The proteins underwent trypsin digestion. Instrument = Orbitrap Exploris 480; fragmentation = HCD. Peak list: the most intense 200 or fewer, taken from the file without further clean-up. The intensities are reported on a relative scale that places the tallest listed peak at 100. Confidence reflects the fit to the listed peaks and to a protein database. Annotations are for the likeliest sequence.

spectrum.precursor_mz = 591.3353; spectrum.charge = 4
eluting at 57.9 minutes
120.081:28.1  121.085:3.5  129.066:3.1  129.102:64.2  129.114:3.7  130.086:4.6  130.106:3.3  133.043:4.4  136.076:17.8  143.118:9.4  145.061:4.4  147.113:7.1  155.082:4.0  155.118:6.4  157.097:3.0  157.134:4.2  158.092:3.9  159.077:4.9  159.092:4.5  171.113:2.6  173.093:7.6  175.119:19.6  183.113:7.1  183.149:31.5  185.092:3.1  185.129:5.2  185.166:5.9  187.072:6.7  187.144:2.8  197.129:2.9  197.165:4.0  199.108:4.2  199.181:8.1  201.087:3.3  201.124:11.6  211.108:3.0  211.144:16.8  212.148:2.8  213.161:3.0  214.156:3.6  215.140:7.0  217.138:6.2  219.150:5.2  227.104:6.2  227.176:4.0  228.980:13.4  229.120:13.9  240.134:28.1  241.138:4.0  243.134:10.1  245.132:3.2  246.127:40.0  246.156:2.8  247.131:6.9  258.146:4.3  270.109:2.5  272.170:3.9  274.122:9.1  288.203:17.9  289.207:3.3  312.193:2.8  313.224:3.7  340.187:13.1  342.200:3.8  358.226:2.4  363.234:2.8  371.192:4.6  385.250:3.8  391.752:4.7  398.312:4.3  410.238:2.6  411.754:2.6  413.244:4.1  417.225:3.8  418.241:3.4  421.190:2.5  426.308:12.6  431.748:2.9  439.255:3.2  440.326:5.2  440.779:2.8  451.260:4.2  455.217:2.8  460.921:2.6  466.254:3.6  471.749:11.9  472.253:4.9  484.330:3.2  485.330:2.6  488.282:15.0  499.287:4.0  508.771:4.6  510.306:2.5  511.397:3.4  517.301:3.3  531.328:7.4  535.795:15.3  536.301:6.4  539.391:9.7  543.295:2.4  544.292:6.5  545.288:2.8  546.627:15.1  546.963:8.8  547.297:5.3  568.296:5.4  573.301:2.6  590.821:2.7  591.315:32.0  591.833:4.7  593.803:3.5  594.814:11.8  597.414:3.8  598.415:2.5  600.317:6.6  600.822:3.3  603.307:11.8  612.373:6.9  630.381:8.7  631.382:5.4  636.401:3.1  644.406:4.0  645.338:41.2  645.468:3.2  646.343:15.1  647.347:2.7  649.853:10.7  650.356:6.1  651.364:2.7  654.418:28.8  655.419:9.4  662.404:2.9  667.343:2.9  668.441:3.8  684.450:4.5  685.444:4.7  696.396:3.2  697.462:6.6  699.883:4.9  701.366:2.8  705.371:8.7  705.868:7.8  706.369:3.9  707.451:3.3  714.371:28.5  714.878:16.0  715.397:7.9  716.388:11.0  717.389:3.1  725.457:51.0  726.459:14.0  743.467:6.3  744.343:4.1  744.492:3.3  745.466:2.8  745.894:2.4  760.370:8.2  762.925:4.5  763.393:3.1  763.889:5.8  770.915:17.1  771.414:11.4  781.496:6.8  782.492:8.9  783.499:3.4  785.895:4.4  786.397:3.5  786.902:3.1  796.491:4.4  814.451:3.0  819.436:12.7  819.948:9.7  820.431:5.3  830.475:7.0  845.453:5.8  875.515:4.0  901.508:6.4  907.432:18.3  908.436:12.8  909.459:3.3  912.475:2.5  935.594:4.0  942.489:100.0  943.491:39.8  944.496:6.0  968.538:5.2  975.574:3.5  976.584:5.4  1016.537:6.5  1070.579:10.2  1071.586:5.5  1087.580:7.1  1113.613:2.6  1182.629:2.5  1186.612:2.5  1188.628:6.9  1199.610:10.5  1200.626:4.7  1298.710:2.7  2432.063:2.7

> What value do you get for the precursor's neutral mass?
Mass (neutral) 2361.312 Da, computed as (m/z − 1.00728) × 4.

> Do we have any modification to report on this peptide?
No reportable modification.

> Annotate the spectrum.
175.119 y1 +R
288.203 y2 +I
488.282 y4 +AE
603.307 y5 +D
716.388 y6 +L
942.489 y8 +PE
471.749 y8++
1070.579 y9 +K
535.795 y9++
1199.610 y10 +E
600.317 y10++
1298.710 y11 +V
649.853 y11++
714.371 y12++ +E
770.915 y13++ +L
819.436 y14++ +P
546.627 y14+++
912.475 y16++ +DA
313.224 b3 +KIA
426.308 b4 +L
539.391 b5 +I
654.418 b6 +D
725.457 b7 +A
363.234 b7++
411.754 b8++ +P
935.594 b9 +L
158.092 y1-NH3
705.371 y12-H2O++
1016.537 y18-H2O++
636.401 b6-H2O
707.451 b7-H2O
398.312 a4
511.397 a5
697.462 a7
340.187 internal-PLE
342.200 internal-LID
439.255 internal-PLEV
568.296 internal-PLEVE
696.396 internal-PLEVEK
129.114 imm. R
289.207 y2 M+1
472.253 y8++ M+1
536.301 y9++ M+1
546.963 y14+++ M+1
547.297 y14+++ M+2
600.822 y10++ M+1
650.356 y11++ M+1
655.419 b6 M+1
705.868 y12-H2O++ M+1
706.369 y12-H2O++ M+2
714.878 y12++ M+1
717.389 y6 M+1
726.459 b7 M+1
771.414 y13++ M+1
943.491 y8 M+1
944.496 y8 M+2
1071.586 y9 M+1

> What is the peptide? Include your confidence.
KIALIDAPLEVEKPELDAEIR - 0.99

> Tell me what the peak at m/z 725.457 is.
m/z 725.457, ion b7, the first 7 residues (KIALIDA), charge 1+.

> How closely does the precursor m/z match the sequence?
Calc. m/z 591.3362, error -1.5 ppm.

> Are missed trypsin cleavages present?
After K1; 1 in total.